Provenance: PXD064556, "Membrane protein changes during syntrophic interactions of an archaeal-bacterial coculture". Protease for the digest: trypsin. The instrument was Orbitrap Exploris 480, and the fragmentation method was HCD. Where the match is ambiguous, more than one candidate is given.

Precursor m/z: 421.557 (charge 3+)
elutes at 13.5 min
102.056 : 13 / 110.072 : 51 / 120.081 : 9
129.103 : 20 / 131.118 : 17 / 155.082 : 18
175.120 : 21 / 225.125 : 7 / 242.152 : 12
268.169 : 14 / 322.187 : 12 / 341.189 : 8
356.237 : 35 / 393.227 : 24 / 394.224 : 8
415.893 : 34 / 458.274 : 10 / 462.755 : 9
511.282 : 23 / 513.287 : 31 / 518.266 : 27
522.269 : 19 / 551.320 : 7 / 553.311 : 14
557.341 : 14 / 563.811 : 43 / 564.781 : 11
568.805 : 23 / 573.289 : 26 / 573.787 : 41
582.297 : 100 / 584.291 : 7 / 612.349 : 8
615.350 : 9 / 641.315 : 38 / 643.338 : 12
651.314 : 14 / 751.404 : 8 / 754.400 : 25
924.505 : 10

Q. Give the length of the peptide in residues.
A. Peptide length = 10 residues.

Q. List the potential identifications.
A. VQRVEEEAFR
Reliability: 99%

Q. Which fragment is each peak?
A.
mz,ion
175.12,y1
322.19,y2
393.23,y3
522.27,y4
651.31,y5
518.27,y8++
582.30,y9++
612.35,b5
573.29,y9-H2O++
573.79,y9-NH3++
102.06,imm. E
120.08,imm. F
Probable second peptide in the scan: LQPGIIGSHANR, 3+, precursor 421.57. Ions: b2 242.15, y5 584.29, y6 641.32, y7 754.40, y9 924.51